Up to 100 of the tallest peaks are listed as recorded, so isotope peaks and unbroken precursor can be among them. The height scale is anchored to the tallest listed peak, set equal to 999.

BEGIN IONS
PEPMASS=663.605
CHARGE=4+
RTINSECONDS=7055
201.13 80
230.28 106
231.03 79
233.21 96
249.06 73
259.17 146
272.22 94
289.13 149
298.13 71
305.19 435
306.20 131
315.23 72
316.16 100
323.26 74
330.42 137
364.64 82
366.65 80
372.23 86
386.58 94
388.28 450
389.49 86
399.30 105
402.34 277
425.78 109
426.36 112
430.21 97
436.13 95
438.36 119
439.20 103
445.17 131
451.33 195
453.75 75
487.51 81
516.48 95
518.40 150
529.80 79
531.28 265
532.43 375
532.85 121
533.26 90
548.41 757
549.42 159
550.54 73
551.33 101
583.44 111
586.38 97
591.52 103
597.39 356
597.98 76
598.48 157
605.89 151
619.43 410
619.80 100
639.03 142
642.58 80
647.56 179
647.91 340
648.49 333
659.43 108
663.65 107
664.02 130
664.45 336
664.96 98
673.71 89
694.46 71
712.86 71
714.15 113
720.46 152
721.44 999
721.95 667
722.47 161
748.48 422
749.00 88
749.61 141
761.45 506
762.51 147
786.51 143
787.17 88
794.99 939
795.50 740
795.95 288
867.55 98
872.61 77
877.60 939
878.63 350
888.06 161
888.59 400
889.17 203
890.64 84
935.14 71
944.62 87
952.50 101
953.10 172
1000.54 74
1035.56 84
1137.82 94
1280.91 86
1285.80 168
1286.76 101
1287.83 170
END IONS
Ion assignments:
| m/z | ion |
|---|---|
| 289.13 | y2 |
| 402.34 | y3 |
| 531.28 | y4 |
| 761.45 | y6 |
| 597.39 | y7^2 |
| 647.91 | y8^2 |
| 721.44 | y9^2 |
| 794.99 | y10^2 |
| 888.06 | y11^2 |
| 952.50 | y12^2 |
| 548.41 | b2 |
| 619.43 | b3 |
| 748.48 | b4 |
| 877.60 | b5 |
| 532.43 | b6^2 |
| 605.89 | b7^2 |
| 272.22 | y2-NH3 |
| 591.52 | a3 |
| 720.46 | a4 |
| 1035.56 | a6 |
| 549.42 | b2 13C |
| 762.51 | y6 13C |
| 878.63 | b5 13C |
Peptide: K[TMTpro]DAEEWFFTK[TMTpro]TEELNR, secure, 99%
PTMs: a TMTpro tag on K1 and a TMTpro tag on K10 | Elemental formula: C108[13C]14H185N25[15N]4O36 | Cleavages seen: 12 of 15 | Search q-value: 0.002 | Species: Homo sapiens | Precursor neutral mass: 2650.391 Da

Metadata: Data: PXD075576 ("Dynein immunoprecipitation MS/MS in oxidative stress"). Taxon: Homo sapiens. The peptides come from proteins digested with trypsin. Spectra were acquired by HCD fragmentation; the instrument was Orbitrap Eclipse. The fragment scans are low resolution (about ±0.5 m/z).